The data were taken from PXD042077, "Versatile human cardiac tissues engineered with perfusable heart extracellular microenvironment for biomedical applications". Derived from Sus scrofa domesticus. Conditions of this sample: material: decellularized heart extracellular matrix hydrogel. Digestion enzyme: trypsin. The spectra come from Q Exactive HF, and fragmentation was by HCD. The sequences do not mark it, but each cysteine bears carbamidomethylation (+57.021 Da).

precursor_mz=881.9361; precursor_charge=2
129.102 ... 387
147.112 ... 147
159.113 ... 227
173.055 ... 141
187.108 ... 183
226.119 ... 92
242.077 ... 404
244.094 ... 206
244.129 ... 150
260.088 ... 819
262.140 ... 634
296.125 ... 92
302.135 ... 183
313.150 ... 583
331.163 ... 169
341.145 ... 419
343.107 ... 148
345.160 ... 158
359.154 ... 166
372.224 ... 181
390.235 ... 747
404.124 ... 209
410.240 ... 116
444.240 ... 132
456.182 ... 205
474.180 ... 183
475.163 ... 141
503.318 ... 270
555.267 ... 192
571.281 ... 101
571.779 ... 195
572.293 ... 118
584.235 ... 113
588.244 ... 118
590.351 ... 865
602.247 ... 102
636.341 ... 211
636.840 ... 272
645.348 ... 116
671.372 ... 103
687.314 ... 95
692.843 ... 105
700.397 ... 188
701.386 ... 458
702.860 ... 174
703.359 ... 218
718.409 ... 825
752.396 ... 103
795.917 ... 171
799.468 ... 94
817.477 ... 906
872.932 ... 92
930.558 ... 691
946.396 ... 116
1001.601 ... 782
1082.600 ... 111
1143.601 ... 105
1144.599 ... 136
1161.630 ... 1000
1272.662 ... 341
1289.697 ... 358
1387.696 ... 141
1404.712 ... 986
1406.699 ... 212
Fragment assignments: y10 (1161.630) | y12 (1404.712) | y7 (817.477) | y5 (590.351) | y6 (718.409) | b3 (260.088) | y9 (1001.601) | y3 (390.235) | y8 (930.558) | y2 (262.140) | y6-17 (701.386) | b4-18 (341.145) | b3-18 (242.077) | y1-18 (129.102) | y11 (1289.697) | y11-17 (1272.662) | y11-17^2 (636.840) | y4 (503.318) | int(SV-28) (159.113) | y12^2 13C (703.359) | y11-18^2 (636.341) | int(DQC) (404.124) | int(DQ) (244.094) | y6-18 (700.397) | int(DSV) (302.135) | b5 (474.180) | int(SV) (187.108) | y3-18 (372.224) | y12^2 (702.860) | y14^2 (795.917) | a4 (331.163) | b4 (359.154) | int(CAL) (345.160) | y2-18 (244.129) | y1 (147.112) | b2 (173.055) | int(DQCA) (475.163) | y12-17 (1387.696) | y10-17 (1144.599) | b9 (946.396) | y11^2 (645.348) | b6-18 (584.235) | y13^2 (752.396) | b6 (602.247) | y7-18 (799.468) | precursor-18^2 (872.932)
Call: GDSVDQCALVQSIKDK 99%
Mods: only the fixed ones; Molecular formula: C72H123N21O28S; Theoretical neutral mass: 1761.8567 Da; Explained intensity: 85%; Backbone bonds with an ion: 14 of 15; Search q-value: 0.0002; Precursor neutral mass: 1761.858 Da; Stretches of unproven order: G1-D2